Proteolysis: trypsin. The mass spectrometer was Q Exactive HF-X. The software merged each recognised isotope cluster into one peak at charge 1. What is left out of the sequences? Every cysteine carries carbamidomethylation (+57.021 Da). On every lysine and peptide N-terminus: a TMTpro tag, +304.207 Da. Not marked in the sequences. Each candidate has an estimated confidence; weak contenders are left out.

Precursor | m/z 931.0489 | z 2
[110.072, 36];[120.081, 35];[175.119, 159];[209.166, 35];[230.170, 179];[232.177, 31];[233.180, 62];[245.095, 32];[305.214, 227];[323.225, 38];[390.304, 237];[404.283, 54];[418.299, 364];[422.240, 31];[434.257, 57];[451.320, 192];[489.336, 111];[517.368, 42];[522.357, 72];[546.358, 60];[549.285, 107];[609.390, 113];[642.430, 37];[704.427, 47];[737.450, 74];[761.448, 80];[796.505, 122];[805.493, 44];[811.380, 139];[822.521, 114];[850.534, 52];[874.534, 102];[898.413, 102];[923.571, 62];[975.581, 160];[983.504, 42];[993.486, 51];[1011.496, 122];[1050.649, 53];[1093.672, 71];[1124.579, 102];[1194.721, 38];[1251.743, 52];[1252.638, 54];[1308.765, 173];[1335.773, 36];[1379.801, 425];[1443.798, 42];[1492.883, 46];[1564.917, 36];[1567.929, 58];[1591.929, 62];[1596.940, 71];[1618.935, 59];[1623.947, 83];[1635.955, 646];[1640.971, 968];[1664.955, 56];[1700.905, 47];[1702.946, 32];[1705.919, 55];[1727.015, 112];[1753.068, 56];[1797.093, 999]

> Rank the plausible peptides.
IAGGTGITPM[Oxidation]LQLIR
Conf.: very likely
Runners-up: IAGGTGITP[Oxidation]MLQLIR - long shot

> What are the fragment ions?
175.119: y1
305.214: whole tag
390.304: a1
418.299: b1
489.336: b2
546.358: b3
642.430: y5
704.427: b5
761.448: b6
822.521: y7-CH4SO
874.534: b7
923.571: y8-CH4SO
975.581: b8
1093.672: y10-CH4SO
1194.721: y11-CH4SO
1251.743: y12-CH4SO
1308.765: y13-CH4SO
1379.801: y14-CH4SO
1443.798: y14